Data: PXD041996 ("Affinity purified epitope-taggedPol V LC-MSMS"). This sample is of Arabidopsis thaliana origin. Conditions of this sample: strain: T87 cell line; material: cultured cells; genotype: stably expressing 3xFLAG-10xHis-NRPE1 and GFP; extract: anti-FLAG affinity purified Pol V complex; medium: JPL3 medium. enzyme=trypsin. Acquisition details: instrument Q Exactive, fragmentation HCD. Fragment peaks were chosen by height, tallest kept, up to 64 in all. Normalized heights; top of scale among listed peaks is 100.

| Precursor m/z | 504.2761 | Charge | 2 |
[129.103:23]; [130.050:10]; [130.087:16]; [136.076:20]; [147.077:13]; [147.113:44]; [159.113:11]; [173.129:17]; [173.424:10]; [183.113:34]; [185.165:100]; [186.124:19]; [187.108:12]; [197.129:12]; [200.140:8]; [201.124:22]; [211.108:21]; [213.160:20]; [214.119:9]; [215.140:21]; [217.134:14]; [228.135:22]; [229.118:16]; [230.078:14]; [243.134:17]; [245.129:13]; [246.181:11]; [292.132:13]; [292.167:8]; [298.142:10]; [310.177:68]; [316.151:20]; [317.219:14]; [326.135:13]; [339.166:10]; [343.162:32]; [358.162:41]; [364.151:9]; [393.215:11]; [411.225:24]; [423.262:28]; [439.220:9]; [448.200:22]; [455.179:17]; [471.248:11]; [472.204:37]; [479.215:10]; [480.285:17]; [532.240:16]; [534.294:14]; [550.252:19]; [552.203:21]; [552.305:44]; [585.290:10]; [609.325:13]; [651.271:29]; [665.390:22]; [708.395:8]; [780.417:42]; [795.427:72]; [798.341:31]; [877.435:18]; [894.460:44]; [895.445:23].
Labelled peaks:
y2: 310.177
y7: 894.460
y1: 147.113
y4: 552.305
y6: 780.417
int. DIE: 358.162
int. NDIE: 472.204
b3: 343.162
y3: 423.262
y1-H2O: 129.103
y5: 665.390
b2: 228.135
b2-NH3: 211.108
imm(Y): 136.076
y7-NH3: 877.435
y1-NH3: 130.087
y4-H2O: 534.294
b3-NH3: 326.135
int. DIEI: 471.248
b5: 585.290
b4-NH3: 439.220
a2: 200.140
y2-H2O: 292.167
Candidates: {"LNDIEIYK": "almost certain"}
PTMs: none; Molecular formula: C46H74N10O15; Backbone bonds with an ion: 7 of 7; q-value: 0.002; Neutral mass: 1006.538 Da; Specificity: one end was not made by the enzyme; Residues whose order the peaks leave open: none